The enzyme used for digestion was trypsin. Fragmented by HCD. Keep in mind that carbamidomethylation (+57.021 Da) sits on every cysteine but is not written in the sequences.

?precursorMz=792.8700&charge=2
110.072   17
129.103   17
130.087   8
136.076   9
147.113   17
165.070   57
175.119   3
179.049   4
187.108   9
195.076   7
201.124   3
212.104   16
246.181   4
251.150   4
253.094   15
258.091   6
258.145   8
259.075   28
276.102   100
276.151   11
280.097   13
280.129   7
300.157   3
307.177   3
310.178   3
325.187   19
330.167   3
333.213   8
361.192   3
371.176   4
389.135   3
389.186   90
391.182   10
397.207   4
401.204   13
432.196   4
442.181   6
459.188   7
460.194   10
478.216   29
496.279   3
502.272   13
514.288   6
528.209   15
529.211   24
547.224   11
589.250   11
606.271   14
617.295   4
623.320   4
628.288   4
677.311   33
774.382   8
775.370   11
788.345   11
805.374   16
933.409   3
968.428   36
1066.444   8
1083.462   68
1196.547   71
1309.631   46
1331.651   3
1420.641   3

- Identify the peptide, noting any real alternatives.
  1) M[Oxidation]QLLDYQAQSDEK [0.99]

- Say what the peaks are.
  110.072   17 [n/a]
129.103   17 [y1-H2O]
130.087   8 [y1-NH3]
136.076   9 [Y immonium]
147.113   17 [y1]
165.070   57 [n/a]
175.119   3 [n/a]
179.049   4 [n/a]
187.108   9 [n/a]
195.076   7 [n/a]
201.124   3 [n/a]
212.104   16 [b2-CH4SO]
246.181   4 [n/a]
251.150   4 [n/a]
253.094   15 [n/a]
258.091   6 [b2-H2O]
258.145   8 [y2-H2O]
259.075   28 [b2-NH3]
276.102   100 [b2]
276.151   11 [n/a]
280.097   13 [n/a]
280.129   7 [n/a]
300.157   3 [n/a]
307.177   3 [n/a]
310.178   3 [n/a]
325.187   19 [b3-CH4SO]
330.167   3 [n/a]
333.213   8 [n/a]
361.192   3 [a3]
371.176   4 [b3-H2O]
389.135   3 [n/a]
389.186   90 [b3]
391.182   10 [y3]
397.207   4 [n/a]
401.204   13 [n/a]
432.196   4 [n/a]
442.181   6 [n/a]
459.188   7 [n/a]
460.194   10 [n/a]
478.216   29 [y4]
496.279   3 [n/a]
502.272   13 [b4]
514.288   6 [n/a]
528.209   15 [n/a]
529.211   24 [n/a]
547.224   11 [n/a]
589.250   11 [y5-NH3]
606.271   14 [y5]
617.295   4 [b5]
623.320   4 [n/a]
628.288   4 [n/a]
677.311   33 [y6]
774.382   8 [n/a]
775.370   11 [n/a]
788.345   11 [y7-NH3]
805.374   16 [y7]
933.409   3 [n/a]
968.428   36 [y8]
1066.444   8 [y9-NH3]
1083.462   68 [y9]
1196.547   71 [y10]
1309.631   46 [y11]
1331.651   3 [n/a]
1420.641   3 [n/a]

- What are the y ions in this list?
  y1, y3, y4, y5, y6, y7, y8, y9, y10 and y11.